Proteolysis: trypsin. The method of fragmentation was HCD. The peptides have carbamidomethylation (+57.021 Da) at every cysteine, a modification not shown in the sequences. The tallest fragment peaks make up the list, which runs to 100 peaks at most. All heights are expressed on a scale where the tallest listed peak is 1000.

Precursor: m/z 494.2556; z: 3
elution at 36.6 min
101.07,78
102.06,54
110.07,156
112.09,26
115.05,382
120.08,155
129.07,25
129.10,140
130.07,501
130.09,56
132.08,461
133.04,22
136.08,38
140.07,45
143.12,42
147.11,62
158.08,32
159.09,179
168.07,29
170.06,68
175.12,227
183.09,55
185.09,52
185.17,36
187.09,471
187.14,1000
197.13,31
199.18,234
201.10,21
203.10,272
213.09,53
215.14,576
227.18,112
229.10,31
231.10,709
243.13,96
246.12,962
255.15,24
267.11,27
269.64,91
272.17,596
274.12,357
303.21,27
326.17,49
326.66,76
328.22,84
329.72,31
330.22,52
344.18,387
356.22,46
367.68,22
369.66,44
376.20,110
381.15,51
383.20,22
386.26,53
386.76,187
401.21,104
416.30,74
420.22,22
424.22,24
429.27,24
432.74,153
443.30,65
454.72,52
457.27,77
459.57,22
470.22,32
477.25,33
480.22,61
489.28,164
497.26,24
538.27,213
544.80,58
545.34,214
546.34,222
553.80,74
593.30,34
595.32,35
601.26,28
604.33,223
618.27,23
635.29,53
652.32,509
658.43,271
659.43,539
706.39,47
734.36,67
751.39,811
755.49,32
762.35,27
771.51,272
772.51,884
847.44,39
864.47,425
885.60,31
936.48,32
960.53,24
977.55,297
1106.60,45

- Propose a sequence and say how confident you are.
  1. SWTELIVNHEPR (confidence 0.99)

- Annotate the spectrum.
  y1+ +R (175.12); y2+ +P (272.17); y3+ +E (401.21); y4+ +H (538.27); y4++ (269.64); y5+ +N (652.32); y5++ (326.66); y6+ +V (751.39); y6++ (376.20); y7+ +I (864.47); y7++ (432.74); y8+ +L (977.55); y8++ (489.28); y9+ +E (1106.60); y9++ (553.80); y10++ +T (604.33); b2+ +SW (274.12); y2-NH3+ (255.15); y3-H2O+ (383.20); y5-NH3+ (635.29); y6-NH3+ (734.36); y6-NH3++ (367.68); y7-NH3+ (847.44); y7-NH3++ (424.22); y8-NH3+ (960.53); y9-H2O++ (544.80); y10-H2O++ (595.32); a2+ (246.12); internal TEL-H2O (326.17); internal TEL (344.18); internal ELI (356.22); internal NHE (381.15); internal TELI (457.27); internal VNHE (480.22); immonium E (102.06); immonium H (110.07); immonium R-NH3 (112.09); immonium W (159.09)